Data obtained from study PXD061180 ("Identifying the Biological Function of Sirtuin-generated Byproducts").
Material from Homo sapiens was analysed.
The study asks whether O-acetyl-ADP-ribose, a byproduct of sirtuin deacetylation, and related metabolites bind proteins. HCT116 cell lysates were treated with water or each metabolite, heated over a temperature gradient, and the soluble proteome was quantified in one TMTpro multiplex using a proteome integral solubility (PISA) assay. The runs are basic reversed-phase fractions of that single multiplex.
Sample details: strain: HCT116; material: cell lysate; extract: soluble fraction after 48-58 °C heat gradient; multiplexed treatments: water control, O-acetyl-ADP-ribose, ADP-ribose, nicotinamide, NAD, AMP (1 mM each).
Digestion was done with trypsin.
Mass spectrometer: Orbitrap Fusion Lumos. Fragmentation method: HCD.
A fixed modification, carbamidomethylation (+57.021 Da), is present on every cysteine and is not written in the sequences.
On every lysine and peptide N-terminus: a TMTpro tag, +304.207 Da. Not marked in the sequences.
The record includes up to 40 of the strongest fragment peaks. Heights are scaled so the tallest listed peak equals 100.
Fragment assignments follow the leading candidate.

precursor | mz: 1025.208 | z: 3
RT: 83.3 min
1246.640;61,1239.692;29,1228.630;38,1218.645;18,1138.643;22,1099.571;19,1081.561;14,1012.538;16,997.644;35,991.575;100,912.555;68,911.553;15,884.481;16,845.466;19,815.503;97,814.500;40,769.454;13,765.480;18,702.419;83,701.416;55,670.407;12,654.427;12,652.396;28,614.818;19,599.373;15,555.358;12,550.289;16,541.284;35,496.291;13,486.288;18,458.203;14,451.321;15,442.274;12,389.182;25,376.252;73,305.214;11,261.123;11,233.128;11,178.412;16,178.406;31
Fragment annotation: 451.321: y1 +K; 652.396: y3 +SN; 765.480: y4 +L; 991.575: y6 +PE; 496.291: y6++; 1138.643: y7 +F; 1239.692: y8 +T; 442.274: b1 +H; 555.358: b2 +I; 654.427: b3 +V; 769.454: b4 +D; 884.481: b5 +D; 1012.538: b6 +Q; 1099.571: b7 +S; 550.289: b7++; 1246.640: b8 +F; 1081.561: b7-H2O; 541.284: b7-H2O++; 1228.630: b8-H2O; 614.818: b8-H2O++; 1218.645: a8; 233.128: int(PY-CO); 261.123: int(PY); 389.182: int(PYQ); 305.214: cleaved tag
Leading candidate: HIVDDQSFPYQSITFPELSNK, secure
Monoisotopic mass: 3072.6053 Da
Matched intensity: 50%
Backbone bonds with an ion: 14 of 20
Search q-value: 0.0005
Protein: Beta-hexosaminidase subunit beta (HEXB, P07686)
Neutral mass: 3072.602 Da
Peptide ends: one end was not made by the enzyme